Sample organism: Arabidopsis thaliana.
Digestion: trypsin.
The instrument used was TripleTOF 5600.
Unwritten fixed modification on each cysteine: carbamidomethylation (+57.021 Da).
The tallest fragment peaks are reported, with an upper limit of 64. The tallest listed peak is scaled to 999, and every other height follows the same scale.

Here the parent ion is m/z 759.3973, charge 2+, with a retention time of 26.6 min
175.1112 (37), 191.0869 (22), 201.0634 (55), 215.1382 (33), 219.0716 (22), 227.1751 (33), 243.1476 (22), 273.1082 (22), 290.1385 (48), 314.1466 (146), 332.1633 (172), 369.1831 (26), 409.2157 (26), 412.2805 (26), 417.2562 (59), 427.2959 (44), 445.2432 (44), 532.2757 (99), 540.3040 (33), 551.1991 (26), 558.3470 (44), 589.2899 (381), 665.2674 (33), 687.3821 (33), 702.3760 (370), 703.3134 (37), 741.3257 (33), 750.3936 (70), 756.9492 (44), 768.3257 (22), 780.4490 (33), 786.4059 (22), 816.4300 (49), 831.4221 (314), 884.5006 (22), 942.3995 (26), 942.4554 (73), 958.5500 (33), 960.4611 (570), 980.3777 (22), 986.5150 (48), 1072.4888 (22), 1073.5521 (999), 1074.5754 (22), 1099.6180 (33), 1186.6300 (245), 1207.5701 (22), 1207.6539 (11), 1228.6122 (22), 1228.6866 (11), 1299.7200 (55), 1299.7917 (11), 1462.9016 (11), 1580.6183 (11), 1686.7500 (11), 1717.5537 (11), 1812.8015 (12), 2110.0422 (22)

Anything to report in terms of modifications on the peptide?
None.

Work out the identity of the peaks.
{"y4": 532.2757, "y5 +G": 589.2899, "y6 +L": 702.3760, "y7 +E": 831.4221, "y8 +E": 960.4611, "y9 +L": 1073.5521, "y10 +L": 1186.6300, "y11 +L": 1299.7200, "b3 +MSL": 332.1633, "b4 +L": 445.2432, "b6 +LE": 687.3821, "b7 +E": 816.4300, "b9 +LG": 986.5150, "b10 +I": 1099.6180, "y8-H2O": 942.4554, "a2": 191.0869, "a4": 417.2562, "p-H2O 2+": 750.3936, "internal LL": 227.1751}

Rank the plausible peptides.
MSLLLEELGIEDR
Confidence in the match: near certain